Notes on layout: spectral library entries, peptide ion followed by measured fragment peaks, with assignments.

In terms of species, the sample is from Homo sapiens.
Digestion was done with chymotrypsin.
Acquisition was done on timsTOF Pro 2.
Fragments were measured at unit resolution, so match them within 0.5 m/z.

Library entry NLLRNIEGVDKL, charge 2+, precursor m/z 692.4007
226.15 14.26
244.16 9.91
260.23 13.79 (y2)
297.14 7.28
319.60 8.06
333.15 6.15
375.25 14.92 (y3)
410.26 9.01
418.78 6.57
477.28 6.20
482.79 7.40
486.79 8.65
493.31 6.39
496.76 7.58
496.79 9.37
497.29 13.01 (b4)
510.29 6.57
522.79 21.18
531.34 15.99 (y5)
532.35 11.45
552.30 9.31
553.81 11.28
554.32 8.71
561.31 27.82
561.81 36.52
563.33 9.13
567.41 6.33
583.82 9.73
584.40 6.45
587.30 6.33
592.83 100.00
593.33 40.41 (b5-H2O)
610.34 7.52
610.85 8.24
617.85 6.92
617.87 7.10
619.38 7.16
626.29 6.80
627.84 11.45
635.87 13.73
636.38 22.85
681.37 6.98
683.36 6.68
683.41 23.51 (precursor-H2O²⁺)
683.91 43.68
684.41 31.09
765.45 8.59
828.11 6.57
853.49 21.66 (b7)
854.50 9.61 (b7 13C)
879.43 17.43
883.47 7.28
910.51 13.24 (b8)
922.47 6.51
981.58 16.53 (a9)
992.51 12.30 (b9-NH3)
993.51 8.71 (b9-NH3 13C)
1009.57 37.43 (b9)
1010.58 24.42 (b9 13C)
1011.57 7.16
1044.50 7.70
1121.54 13.97
1124.59 17.13 (b10)
1125.59 20.96
Confidence: very strong, 99%